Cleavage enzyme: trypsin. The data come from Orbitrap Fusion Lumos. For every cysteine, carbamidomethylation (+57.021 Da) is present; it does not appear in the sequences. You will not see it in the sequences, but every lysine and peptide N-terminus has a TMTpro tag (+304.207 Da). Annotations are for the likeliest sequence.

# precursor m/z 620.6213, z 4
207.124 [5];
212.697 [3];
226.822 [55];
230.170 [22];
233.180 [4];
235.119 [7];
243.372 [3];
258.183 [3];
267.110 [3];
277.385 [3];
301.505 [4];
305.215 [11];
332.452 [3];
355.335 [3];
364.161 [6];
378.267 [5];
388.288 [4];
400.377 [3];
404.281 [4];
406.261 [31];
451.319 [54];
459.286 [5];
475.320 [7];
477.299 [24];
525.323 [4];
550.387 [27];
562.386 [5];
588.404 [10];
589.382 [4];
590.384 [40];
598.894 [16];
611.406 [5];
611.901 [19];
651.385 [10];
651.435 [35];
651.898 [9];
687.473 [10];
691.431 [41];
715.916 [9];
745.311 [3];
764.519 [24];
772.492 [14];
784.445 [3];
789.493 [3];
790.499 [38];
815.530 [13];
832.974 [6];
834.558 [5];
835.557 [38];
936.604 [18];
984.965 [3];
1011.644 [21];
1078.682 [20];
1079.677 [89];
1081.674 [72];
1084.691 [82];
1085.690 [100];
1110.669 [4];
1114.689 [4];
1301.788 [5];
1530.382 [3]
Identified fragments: y1+ = 451.319 | y3+++ = 226.822 | y10+ = 1301.788 | y11++ = 715.916 | y12++ = 784.445 | y13++ = 832.974 | b1+ = 404.281 | b2+ = 475.320 | b3+ = 588.404 | b4+ = 687.473 | b5+ = 815.530 | b7++ = 525.323 | int PHE = 364.161 | intact tag = 305.215
Likeliest peptide: VALVQPHEPGATTVPARK - high
PTMs: only the fixed ones
Precursor error: -0.3 ppm
Intensity explained: 18%
Bonds covered: 10 of 17
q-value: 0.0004
Observed mass: 2478.456 Da
Stretches of unproven order: P9-P15, A16-R17